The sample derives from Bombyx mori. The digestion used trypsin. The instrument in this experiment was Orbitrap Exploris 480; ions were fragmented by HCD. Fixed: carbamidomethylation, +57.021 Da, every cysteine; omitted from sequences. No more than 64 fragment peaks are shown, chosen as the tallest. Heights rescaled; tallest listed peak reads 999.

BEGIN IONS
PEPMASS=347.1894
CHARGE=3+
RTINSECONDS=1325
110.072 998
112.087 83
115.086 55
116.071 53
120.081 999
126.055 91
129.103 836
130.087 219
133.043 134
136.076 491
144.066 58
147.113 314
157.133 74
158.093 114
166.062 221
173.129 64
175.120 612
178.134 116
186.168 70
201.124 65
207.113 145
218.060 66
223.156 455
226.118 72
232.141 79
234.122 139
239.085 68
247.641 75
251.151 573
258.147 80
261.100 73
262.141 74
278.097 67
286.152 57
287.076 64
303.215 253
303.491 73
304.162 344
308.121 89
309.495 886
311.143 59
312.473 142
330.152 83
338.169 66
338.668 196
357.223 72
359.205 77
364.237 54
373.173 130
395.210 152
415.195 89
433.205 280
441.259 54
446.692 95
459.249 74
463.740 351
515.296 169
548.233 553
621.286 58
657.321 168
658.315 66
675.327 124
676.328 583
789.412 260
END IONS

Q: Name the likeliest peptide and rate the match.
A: LHLKDEER (prob. 99%)

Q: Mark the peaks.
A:
| m/z | ion |
|---|---|
| 110.072 | immonium H |
| 112.087 | immonium R-NH3 |
| 158.093 | y1-NH3 |
| 175.120 | y1 |
| 223.156 | a2 |
| 251.151 | b2 |
| 286.152 | y2-H2O |
| 304.162 | y2 |
| 309.495 | y7+++ |
| 330.152 | y5-NH3++ |
| 338.668 | y5++ |
| 364.237 | b3 |
| 373.173 | KDE internal |
| 395.210 | y6++ |
| 415.195 | y3-H2O |
| 433.205 | y3 |
| 463.740 | y7++ |
| 548.233 | y4 |
| 658.315 | y5-H2O |
| 676.328 | y5 |
| 789.412 | y6 |